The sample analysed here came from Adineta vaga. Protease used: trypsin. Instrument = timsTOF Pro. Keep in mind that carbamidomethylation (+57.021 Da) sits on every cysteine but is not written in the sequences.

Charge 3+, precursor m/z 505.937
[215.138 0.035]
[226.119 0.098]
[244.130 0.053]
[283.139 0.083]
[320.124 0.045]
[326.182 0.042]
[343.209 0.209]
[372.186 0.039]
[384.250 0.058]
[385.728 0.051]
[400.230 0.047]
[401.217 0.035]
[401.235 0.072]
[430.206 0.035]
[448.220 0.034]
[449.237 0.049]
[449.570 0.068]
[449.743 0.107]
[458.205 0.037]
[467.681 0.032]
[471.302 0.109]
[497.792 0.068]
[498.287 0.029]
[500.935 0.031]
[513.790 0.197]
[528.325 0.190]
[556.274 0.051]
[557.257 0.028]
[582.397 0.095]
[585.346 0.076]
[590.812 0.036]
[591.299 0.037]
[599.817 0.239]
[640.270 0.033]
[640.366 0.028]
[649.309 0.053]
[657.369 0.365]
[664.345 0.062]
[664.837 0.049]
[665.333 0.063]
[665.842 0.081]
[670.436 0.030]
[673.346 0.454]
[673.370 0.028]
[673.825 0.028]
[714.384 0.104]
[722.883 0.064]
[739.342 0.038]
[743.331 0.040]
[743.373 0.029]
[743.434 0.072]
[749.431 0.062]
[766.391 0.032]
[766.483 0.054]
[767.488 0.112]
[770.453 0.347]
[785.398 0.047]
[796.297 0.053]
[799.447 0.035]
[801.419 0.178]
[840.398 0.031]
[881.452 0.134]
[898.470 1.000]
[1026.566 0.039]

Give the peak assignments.
244.13: internal DK, 320.12: internal FGD, 326.18: y3-NH3, 343.21: y3, 372.19: internal ENK, 401.22: y7++, 448.22: internal FGDK, 449.74: y8++, 471.30: y4, 513.79: y9++, 556.27: internal PSENK, 585.35: y5, 590.81: y11-H2O++, 591.30: y11-NH3++, 599.82: y11++, 664.35: y12-H2O++, 664.84: y12-NH3++, 665.33: y12-NH3++ 13C, 673.35: y12++, 714.38: y6, 722.88: y13++, 785.40: b8-NH3, 801.42: y7, 881.45: y8-NH3, 898.47: y8, 1026.57: y9

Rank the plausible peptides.
AVFGDKPSENKPAR
Est. probability: 0.99

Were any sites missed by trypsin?
Zero.

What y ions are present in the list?
y3, y4, y5, y6, y7, y8, y9, y11, y12 and y13.

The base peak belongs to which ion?
m/z: 898.470 | Ion: y8 | Description: the last 8 residues (PSENKPAR), charge 1+